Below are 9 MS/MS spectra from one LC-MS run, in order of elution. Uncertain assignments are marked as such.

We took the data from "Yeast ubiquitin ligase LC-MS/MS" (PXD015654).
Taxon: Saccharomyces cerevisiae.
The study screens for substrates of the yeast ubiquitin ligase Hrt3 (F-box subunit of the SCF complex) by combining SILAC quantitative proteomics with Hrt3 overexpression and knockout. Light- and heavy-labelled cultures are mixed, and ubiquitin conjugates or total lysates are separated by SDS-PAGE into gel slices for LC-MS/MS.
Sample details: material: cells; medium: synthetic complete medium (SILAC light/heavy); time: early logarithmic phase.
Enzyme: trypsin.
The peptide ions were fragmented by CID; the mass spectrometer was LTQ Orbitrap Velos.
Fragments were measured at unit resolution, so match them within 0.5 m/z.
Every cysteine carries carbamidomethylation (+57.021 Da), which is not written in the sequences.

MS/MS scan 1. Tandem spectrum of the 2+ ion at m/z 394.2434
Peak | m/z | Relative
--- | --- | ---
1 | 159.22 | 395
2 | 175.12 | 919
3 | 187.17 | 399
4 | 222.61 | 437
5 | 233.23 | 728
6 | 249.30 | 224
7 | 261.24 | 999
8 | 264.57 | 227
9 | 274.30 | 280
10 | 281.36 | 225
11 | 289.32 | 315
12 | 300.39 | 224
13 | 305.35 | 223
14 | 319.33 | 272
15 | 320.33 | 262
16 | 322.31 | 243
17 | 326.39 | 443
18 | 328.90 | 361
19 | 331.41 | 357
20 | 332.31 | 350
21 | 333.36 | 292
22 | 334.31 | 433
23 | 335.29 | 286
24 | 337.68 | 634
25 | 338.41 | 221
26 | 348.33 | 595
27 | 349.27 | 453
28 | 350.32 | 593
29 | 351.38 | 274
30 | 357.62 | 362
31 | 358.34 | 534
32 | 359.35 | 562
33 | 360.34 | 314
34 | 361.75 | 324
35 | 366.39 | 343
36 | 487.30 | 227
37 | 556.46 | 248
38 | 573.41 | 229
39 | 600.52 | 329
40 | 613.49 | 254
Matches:
1. SVIKANR 75%
Identified fragments: [(159.22, "a2"), (175.12, "y1"), (187.17, "b2"), (289.32, "y2"), (300.39, "b3"), (613.49, "b6")]

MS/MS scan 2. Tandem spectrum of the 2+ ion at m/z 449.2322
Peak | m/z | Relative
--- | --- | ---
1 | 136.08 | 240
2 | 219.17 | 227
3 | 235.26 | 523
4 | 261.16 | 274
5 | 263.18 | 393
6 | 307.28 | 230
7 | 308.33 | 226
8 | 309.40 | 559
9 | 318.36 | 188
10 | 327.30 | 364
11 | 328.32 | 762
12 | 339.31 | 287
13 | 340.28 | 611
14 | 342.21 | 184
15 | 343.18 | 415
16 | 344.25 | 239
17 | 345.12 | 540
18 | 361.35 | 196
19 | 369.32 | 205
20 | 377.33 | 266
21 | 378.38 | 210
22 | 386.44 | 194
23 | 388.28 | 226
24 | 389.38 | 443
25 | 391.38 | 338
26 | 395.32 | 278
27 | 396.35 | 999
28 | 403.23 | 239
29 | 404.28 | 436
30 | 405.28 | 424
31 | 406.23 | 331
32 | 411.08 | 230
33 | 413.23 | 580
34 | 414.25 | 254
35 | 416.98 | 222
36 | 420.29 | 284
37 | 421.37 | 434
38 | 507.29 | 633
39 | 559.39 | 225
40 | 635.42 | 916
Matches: not identified

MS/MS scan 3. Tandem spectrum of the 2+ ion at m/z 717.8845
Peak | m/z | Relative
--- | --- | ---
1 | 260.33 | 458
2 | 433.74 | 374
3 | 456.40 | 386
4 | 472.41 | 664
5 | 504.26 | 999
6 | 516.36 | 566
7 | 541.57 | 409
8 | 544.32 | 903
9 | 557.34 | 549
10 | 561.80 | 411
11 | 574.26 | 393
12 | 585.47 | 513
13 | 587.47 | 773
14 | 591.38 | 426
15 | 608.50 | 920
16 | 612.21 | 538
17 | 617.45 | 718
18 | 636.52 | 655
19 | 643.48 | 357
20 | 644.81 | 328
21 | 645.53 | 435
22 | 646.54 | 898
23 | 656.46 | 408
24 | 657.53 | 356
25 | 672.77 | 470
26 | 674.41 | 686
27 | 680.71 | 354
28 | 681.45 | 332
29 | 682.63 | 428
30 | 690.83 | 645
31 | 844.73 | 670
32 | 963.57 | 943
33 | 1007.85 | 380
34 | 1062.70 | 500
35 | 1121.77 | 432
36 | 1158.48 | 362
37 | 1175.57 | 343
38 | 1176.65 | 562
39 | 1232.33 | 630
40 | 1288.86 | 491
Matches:
1. GQQNYKEDVLIK 99%
Elemental formula: C63H103N17O21 | Error: +2.1 ppm | Protein: Mitochondrial metal transporter 1 (MMT1, Q03218) | Residues the ladder does not order: G1-Q3, K6-E7
Identified fragments: [(260.33, "y2"), (472.41, "y4"), (587.47, "y5"), (591.38, "b5"), (844.73, "y7"), (963.57, "b8"), (1007.85, "y8"), (1062.70, "b9"), (1121.77, "y9"), (1175.57, "b10"), (1288.86, "b11")]

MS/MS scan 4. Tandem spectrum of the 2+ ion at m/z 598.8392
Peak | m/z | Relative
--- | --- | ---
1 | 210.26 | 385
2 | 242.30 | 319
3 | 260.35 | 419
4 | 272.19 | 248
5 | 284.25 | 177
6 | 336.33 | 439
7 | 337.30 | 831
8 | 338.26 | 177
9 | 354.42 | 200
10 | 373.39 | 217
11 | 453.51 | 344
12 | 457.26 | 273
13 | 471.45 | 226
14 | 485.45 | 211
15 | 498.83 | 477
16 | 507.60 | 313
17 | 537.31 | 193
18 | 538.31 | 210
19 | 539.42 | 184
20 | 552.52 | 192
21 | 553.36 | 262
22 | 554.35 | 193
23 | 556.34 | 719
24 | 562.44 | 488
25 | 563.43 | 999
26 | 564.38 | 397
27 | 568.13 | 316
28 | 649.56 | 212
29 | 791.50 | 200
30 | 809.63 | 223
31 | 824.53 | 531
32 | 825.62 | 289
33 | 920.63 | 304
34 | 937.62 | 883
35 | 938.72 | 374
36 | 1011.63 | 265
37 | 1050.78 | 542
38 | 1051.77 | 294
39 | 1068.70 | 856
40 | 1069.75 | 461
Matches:
1. KGTTCYLILK 99%
Elemental formula: C54H93N13O15S | Error: +0.3 ppm | Protein: Squalene synthase ERG9 (ERG9, P29704) | Residues the ladder does not order: Y6-L7
Identified fragments: [(242.30, "y2-H2O"), (260.35, "y2"), (373.39, "y3"), (649.56, "y5"), (809.63, "y6"), (824.53, "b7"), (825.62, "b7+i"), (937.62, "b8"), (938.72, "b8+i"), (1011.63, "y8"), (1050.78, "b9"), (1051.77, "b9+i"), (1068.70, "y9"), (1069.75, "y9+i")]

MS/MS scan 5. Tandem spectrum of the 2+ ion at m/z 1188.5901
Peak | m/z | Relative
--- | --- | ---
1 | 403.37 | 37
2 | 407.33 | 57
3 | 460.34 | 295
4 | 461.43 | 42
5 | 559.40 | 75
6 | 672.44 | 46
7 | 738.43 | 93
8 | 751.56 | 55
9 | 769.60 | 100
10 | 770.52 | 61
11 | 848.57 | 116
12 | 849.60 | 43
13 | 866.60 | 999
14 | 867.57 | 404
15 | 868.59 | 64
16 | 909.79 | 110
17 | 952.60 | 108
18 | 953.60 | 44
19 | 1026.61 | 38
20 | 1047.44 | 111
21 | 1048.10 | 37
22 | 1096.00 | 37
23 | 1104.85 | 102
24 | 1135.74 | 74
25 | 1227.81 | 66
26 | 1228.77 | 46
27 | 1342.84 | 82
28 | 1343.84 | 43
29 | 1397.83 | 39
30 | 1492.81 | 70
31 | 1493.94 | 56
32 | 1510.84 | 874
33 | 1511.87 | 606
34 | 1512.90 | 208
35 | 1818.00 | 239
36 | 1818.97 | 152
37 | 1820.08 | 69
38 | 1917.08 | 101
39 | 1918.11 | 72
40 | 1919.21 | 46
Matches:
1. APDFKPPSADEELIPPPDPESK 90%
Elemental formula: C107H162N24O37 | Error: +5.2 ppm | Protein: Nicotinamide/nicotinic acid mononucleotide adenylyltransferase 1 (NMA1, Q06178) | Residues the ladder does not order: A1-P2, F4-K5, P6-D10, E11-L13, P17-D18, P19-K22
Identified fragments: [(403.37, "a4"), (460.34, "y4"), (461.43, "y4+i"), (559.40, "b5"), (672.44, "y6"), (751.56, "y7-H2O"), (769.60, "y7"), (770.52, "y7+i"), (848.57, "y8-H2O"), (866.60, "y8"), (867.57, "y8+i"), (909.79, "y17^2"), (1026.61, "b10"), (1047.44, "y19^2"), (1104.85, "y20^2"), (1397.83, "b13"), (1492.81, "b14-H2O"), (1510.84, "b14"), (1511.87, "b14+i"), (1818.00, "y17"), (1818.97, "y17+i"), (1917.08, "b18"), (1918.11, "b18+i")]

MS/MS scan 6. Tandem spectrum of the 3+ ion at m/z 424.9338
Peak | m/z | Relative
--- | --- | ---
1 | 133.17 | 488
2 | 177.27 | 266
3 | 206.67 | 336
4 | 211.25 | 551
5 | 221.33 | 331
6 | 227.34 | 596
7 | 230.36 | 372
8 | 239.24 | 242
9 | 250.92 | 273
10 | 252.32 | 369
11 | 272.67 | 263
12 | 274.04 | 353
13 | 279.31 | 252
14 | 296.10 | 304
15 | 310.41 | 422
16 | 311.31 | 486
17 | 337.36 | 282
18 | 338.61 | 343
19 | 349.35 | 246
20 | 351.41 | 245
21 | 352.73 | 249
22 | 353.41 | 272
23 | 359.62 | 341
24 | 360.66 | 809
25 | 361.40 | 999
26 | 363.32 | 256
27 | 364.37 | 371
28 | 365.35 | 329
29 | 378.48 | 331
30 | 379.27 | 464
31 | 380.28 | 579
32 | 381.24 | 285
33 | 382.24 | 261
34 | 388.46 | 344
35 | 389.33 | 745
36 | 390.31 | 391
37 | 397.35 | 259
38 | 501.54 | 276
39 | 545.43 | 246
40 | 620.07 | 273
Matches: none found

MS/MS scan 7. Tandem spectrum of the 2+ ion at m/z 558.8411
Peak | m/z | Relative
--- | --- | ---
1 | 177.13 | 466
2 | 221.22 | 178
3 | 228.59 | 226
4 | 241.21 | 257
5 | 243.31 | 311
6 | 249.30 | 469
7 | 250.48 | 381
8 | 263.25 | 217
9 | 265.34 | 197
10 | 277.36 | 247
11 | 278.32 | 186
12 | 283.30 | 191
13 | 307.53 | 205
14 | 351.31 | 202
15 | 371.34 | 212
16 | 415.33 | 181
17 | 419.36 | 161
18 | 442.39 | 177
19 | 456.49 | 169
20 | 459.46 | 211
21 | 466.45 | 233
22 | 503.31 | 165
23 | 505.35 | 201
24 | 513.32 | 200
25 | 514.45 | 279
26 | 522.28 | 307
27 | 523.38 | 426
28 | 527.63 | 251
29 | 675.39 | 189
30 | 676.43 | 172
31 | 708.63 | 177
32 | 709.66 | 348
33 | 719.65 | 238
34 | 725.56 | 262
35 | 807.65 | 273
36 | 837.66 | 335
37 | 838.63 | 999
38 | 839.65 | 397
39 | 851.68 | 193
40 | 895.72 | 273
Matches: no reliable match

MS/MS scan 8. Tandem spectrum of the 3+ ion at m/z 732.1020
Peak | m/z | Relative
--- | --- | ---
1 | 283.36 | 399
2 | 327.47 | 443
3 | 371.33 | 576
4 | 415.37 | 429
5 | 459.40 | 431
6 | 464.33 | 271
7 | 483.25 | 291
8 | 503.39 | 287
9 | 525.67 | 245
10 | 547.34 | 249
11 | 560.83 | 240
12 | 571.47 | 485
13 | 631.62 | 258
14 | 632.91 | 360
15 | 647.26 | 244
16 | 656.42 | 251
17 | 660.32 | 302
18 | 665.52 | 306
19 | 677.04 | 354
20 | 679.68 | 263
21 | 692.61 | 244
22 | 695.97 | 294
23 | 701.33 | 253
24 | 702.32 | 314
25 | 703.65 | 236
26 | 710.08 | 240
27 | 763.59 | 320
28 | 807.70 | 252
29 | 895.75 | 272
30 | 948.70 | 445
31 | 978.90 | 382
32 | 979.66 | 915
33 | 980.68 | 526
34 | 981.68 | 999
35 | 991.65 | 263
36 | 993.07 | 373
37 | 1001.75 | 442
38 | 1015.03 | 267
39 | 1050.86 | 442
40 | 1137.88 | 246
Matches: none found

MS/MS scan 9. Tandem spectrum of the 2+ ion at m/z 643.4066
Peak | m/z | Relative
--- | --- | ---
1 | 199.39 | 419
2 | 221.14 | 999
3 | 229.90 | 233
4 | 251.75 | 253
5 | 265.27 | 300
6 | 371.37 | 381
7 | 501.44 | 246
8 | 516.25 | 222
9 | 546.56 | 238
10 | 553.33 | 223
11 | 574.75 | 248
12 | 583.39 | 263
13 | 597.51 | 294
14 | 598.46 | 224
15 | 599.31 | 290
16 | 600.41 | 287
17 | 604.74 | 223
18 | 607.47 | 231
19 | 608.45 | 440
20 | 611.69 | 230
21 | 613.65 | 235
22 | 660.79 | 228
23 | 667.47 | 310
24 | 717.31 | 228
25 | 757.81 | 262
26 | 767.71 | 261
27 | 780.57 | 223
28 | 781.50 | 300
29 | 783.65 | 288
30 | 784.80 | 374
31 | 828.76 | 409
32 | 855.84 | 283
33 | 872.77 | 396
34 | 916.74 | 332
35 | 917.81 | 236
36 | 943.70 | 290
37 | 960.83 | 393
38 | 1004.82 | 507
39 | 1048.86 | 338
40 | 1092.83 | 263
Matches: no reliable match